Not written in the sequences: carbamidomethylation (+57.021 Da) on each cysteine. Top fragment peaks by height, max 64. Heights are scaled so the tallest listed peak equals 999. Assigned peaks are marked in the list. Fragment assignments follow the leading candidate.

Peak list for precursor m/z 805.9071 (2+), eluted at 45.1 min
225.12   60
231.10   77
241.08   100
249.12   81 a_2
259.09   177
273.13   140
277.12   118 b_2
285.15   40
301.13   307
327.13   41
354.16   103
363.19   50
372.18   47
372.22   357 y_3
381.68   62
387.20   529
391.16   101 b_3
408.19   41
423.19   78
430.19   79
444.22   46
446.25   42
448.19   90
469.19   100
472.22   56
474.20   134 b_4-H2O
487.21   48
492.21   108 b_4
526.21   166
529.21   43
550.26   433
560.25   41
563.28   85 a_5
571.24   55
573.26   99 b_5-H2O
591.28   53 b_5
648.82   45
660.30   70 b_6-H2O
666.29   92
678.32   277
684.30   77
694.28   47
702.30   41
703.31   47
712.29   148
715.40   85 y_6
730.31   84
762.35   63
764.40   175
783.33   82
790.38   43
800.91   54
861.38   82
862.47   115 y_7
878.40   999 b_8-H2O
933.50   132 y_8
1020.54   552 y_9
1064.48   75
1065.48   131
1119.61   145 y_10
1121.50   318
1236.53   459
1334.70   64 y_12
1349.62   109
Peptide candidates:
* FENTVSAFETLPQK: 99%
Chemical formula: C73H111N17O24
Calculated monoisotopic mass: 1609.7988 Da
Mass error: +0.5 ppm
Share of listed intensity explained: 38%
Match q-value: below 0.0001
Precursor neutral mass: 1609.800 Da
Looks chimeric with: EELDGWAEQYPDR (2+, m/z 804.35): b_2 = 259.09 | b_3 = 372.18 | y_3 = 387.20 | y_4 = 550.26 | y_5 = 678.32 | b_6 = 730.31 | y_8 = 1064.48 | y_9 = 1121.50 | y_10 = 1236.53 | y_11 = 1349.62

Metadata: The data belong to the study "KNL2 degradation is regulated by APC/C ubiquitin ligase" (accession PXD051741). Species of origin: Arabidopsis thaliana. The sample was digested using trypsin. Instrument used: maXis.